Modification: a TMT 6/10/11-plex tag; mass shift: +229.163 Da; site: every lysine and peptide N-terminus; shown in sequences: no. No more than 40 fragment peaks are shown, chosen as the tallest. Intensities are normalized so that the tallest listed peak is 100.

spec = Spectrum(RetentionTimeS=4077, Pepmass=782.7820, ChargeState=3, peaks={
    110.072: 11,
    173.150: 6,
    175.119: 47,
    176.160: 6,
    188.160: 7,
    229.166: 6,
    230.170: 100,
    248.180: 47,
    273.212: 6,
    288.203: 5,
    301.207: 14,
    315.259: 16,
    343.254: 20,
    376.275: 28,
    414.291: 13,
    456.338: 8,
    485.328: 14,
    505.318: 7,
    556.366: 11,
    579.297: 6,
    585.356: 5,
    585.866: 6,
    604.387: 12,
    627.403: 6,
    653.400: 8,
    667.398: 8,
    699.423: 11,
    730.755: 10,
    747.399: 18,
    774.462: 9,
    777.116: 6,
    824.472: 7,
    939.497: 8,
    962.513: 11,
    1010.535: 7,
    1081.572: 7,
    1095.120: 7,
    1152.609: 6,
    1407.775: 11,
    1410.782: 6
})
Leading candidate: ILAGDKNYITPEELRR (prob. 90%)
Molecular formula: C99[13C]8H178N26[15N]2O30
Calculated mass: 2345.3473 Da
Bond coverage: 7 of 15
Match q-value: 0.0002
Taxon: Equus caballus
Measured neutral mass: 2345.324 Da
Order not shown by the fragments: A3-D5, K6-N7, I9-T10, P11-R15
What each peak is: y1 at 175.119, y11++ at 824.472, b1 at 343.254, b2 at 456.338, b5 at 699.423, b7++ at 585.866, b8++ at 667.398, b10++ at 774.462, a1 at 315.259, prec-NH3+++ at 777.116, tag ion at 230.170
Likely co-fragmented peptide: ALAAAGYDVEK (2+), giving y1 at 376.275, b2 at 414.291, b3 at 485.328, y2 at 505.318, b4 at 556.366, y3 at 604.387, b5 at 627.403, y6 at 939.497, b8 at 962.513, y7 at 1010.535, y8 at 1081.572, y9 at 1152.609

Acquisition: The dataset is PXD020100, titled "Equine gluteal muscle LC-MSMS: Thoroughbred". Organism: Equus caballus. Sample conditions: strain: Thoroughbred; material: gluteus medius muscle; mixed groups: 5 RER-susceptible and 5 control horses in one TMT11 multiplex. The sample was digested using trypsin. Spectrometer: Q Exactive HF.